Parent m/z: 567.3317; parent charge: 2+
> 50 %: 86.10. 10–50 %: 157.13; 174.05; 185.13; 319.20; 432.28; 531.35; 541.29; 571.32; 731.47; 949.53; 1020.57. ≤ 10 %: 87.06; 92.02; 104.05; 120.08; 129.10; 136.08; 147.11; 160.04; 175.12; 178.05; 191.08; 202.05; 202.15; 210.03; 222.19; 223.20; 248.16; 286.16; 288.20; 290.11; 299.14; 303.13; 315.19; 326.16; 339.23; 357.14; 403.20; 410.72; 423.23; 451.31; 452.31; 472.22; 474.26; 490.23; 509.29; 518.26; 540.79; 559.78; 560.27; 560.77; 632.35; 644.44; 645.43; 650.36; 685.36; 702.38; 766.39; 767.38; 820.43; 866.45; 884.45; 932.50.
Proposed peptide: IAW[Dioxidation]SIVIATK
Certainty: 0.90
Mods: dioxidation on W3
Elemental formula: C53H88N12O15
Monoisotopic mass: 1132.6492 Da
Precursor error: -0.3 ppm
Share of listed intensity explained: 63%
Cleavages seen: 9 of 9
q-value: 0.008
Neutral mass: 1132.649 Da
Order not shown by the fragments: none
Matched peaks: immonium L/I 86.10 | y1-H2O 129.10 | y1 147.11 | a2 157.13 | b2 185.13 | y2 248.16 | AW[Dioxidation] internal 290.11 | y3 319.20 | b3 403.20 | y4 432.28 | b4-H2O 472.22 | b4 490.23 | W[Dioxidation]SIV internal 518.26 | y5 531.35 | y6 644.44 | b6 702.38 | y7 731.47 | y8 949.53 | y9 1020.57

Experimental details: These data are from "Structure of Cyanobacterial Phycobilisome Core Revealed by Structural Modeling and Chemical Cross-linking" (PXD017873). The biological source of the sample is Synechocystis sp. PCC 6803 substr. GT-S. Recorded for this sample: treatment: BS3 chemical cross-linking. The digesting enzyme was trypsin. Spectra were acquired on Q Exactive HF.